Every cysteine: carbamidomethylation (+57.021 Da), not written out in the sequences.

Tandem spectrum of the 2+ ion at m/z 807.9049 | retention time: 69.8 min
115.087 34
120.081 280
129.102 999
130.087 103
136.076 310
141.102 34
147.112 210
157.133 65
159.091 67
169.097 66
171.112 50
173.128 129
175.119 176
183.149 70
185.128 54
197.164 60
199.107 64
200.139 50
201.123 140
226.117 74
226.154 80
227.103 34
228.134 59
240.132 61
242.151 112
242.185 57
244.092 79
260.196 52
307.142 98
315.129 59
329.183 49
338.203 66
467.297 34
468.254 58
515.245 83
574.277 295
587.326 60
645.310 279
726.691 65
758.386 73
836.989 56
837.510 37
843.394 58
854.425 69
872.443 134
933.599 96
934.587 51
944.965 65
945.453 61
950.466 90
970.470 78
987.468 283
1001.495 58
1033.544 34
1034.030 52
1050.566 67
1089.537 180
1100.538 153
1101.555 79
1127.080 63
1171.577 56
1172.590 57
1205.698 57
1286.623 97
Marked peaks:
175.12,y1 +R
574.28,y5
645.31,y6 +A
758.39,y7 +I
872.44,y8 +N
987.47,y9 +D
1100.54,y10 +I
1171.58,y11 +A
1286.62,y12 +D
201.12,b2 +SL
329.18,b3 +Q
515.25,b5 +DA
970.47,b9
173.13,a2
240.13,internal-APA
315.13,internal-QDA
1172.59,y11 isotope
Top hit: SLQDAIDNIAPAACR - very likely, 90%
Mods: only the fixed ones; Molecular formula: C66H111N21O24S; Theoretical neutral mass: 1613.7832 Da; Precursor error: +7.5 ppm; Explained intensity: 32%; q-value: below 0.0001; Order taken from the database: S1-L2, P11-C14

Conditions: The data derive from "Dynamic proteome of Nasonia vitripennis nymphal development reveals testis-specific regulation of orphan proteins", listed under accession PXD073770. Organism of origin: Nasonia vitripennis. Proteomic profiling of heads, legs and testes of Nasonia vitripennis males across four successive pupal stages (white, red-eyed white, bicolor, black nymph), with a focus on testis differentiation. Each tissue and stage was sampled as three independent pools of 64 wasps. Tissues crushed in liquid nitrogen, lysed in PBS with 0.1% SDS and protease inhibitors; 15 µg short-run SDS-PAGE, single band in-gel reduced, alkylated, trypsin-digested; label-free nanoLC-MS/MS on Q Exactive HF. Digestion enzyme: trypsin. Acquisition was done on Q Exactive HF.